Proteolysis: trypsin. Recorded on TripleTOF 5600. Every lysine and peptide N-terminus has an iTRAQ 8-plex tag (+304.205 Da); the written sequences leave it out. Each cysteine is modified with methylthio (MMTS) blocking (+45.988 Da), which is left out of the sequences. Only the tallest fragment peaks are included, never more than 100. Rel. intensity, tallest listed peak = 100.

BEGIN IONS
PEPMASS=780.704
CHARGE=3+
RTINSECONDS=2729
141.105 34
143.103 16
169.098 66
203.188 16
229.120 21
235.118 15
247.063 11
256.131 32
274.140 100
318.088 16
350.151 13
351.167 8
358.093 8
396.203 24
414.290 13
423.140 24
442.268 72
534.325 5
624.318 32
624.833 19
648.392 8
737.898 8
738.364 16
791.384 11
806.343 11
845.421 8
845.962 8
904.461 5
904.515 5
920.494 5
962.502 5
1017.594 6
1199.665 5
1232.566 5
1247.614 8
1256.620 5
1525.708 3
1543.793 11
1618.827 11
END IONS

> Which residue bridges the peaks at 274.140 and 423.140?
Measured gap 149.000 versus residue mass 148.997: a match to cysteine (C) with methylthio (MMTS) blocking.

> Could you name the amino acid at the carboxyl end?
Serine, S.

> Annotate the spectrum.
* 169.098 = int PA
* 229.120 = int DI
* 235.118 = int PH
* 256.131 = y3-18
* 274.140 = y3
* 396.203 = b4^2
* 423.140 = y4
* 442.268 = b1
* 624.318 = b8^2
* 648.392 = a3
* 737.898 = b10^2
* 845.421 = b13^2
* 1017.594 = b6
* 1247.614 = b8
* 1543.793 = b11-18
* 1618.827 = b12

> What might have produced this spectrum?
1. HPHDIIDDINSGAVECPAS (99%)

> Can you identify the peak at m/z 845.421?
Identity of m/z 845.421: b13^2 - the first 13 residues (HPHDIIDDINSGA), charge 2+.